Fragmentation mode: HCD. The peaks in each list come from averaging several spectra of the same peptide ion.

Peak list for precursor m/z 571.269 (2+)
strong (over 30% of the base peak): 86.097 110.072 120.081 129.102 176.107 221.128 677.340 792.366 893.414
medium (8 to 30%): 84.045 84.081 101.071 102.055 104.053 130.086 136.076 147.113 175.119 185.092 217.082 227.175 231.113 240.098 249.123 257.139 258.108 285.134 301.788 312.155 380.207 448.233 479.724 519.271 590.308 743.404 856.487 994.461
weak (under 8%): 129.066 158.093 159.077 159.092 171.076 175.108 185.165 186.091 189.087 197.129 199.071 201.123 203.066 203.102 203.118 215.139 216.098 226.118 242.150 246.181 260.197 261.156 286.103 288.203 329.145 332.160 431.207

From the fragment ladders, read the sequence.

Precursor (2+) at m/z 571.269: neutral mass 1140.523 Da.

y series from the C-terminal end, starting value H2O + H+ (19.018):
y1 175.119: +156.101 = R
y2 288.203: +113.084 = L/I
y? 448.233: +160.030 = a gap consistent with C + G
y? 519.271: +71.038 = A
y? 590.308: +71.037 = A
y? 677.340: +87.032 = S
y? 792.366: +115.026 = D
y? 893.414: +101.048 = T
y? 994.461: +101.047 = T
Remaining mass between the last y ion and MH+: 147.07 = F

The steps fix FTTDSAA[gap 160.030]LR, where a mass stands for residues that they leave open. Leu and Ile weigh the same, so both are written L.

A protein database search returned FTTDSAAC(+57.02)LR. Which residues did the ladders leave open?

160.030 = C(+57.02) (calculated 160.031)
Peptide mass: 1140.523 Da (calculated).

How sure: secure, 99%
Peak labels: imm(L/I) 86.097, imm(F) 120.081, y1-17 158.093, SA internal 159.077, TT-28 internal 175.108, y1 175.119, TT-18 internal 185.092, TD-28 internal 189.087, TD-18 internal 199.071, DS internal 203.066, TT internal 203.102, TD internal 217.082, a2 221.128, b2-18 231.113, b2 249.123, y2 288.203, b3-18 332.160, y3-17 431.207, y3 448.233, y4 519.271, y5 590.308, y6 677.340, y7 792.366, y8 893.414, y9 994.461